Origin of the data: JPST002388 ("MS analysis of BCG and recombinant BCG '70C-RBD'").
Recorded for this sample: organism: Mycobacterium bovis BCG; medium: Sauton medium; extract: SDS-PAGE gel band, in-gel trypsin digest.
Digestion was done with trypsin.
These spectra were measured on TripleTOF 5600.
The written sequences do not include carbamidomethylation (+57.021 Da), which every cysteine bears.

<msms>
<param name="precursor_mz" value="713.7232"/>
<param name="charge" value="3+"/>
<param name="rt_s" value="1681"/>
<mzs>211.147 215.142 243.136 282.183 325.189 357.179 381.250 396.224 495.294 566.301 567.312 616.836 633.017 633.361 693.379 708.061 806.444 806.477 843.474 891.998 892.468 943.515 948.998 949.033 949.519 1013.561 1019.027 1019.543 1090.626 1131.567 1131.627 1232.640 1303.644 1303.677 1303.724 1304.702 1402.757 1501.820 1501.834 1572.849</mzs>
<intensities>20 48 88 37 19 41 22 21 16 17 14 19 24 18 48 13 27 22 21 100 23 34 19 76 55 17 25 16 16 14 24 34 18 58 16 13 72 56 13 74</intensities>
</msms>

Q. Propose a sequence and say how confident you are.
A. {"IENPLAVVATSTHLGAATAFR": 0.99}

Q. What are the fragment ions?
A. {"693.379": "y7", "806.444": "y8 +L", "943.515": "y9 +H", "566.301": "y11++ +ST", "1232.640": "y12 +T", "1303.677": "y13 +A", "1402.757": "y14 +V", "1501.820": "y15 +V", "1572.849": "y16 +A", "843.474": "y17++ +L", "891.998": "y18++ +P", "949.033": "y19++ +N", "633.017": "y19+++", "243.136": "b2 +IE", "357.179": "b3 +N", "567.312": "b5 +PL", "215.142": "a2", "708.061": "precursor-NH3+++", "211.147": "int PL", "282.183": "int PLA", "325.189": "int NPL", "381.250": "int PLAV", "396.224": "int NPLA"}